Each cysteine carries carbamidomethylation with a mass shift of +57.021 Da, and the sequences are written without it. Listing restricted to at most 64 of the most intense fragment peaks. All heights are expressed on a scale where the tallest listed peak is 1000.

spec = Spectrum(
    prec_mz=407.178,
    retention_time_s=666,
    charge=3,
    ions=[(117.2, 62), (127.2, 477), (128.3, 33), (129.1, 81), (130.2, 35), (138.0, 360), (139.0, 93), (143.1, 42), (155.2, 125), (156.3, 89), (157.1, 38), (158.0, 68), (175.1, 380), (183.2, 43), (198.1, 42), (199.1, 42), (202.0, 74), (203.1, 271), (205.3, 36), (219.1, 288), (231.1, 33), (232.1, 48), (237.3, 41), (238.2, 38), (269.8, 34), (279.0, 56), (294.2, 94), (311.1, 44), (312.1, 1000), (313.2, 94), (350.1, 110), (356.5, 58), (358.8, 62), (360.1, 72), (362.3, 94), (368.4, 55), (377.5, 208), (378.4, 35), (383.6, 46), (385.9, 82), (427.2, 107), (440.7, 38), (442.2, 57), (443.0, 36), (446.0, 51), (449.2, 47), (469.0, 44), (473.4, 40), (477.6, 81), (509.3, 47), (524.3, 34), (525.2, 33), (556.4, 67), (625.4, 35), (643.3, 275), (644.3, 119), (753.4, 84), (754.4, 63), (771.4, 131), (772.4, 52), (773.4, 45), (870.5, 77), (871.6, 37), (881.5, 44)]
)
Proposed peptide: AM[+15.9949]MVQSEDHR
Confidence: toss-up, 60%
Other contenders: AMM[+15.9949]VQSEDHR (toss-up, 40%)
The doubt is over which residue is modified.
Organism: Methylorubrum extorquens; Observed mass: 1218.512 Da
Explained peaks (best match):
y2: 312.1
y1: 175.1
b2: 219.1
y5: 643.3
y6: 771.4
y5 M+1: 644.3
b3: 350.1
y3: 427.2
y2-18: 294.2
y7: 870.5
y4: 556.4
y6 M+1: 772.4
b4: 449.2
y7 M+1: 871.6

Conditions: Species of origin: Methylorubrum extorquens PA1. The sample: strain: PA1; material: bacterial cells. Enzymatic digestion was performed using trypsin. The instrument was Orbitrap Fusion, and the fragmentation method was HCD. Fragment masses are of low resolution, good to about 0.5 m/z.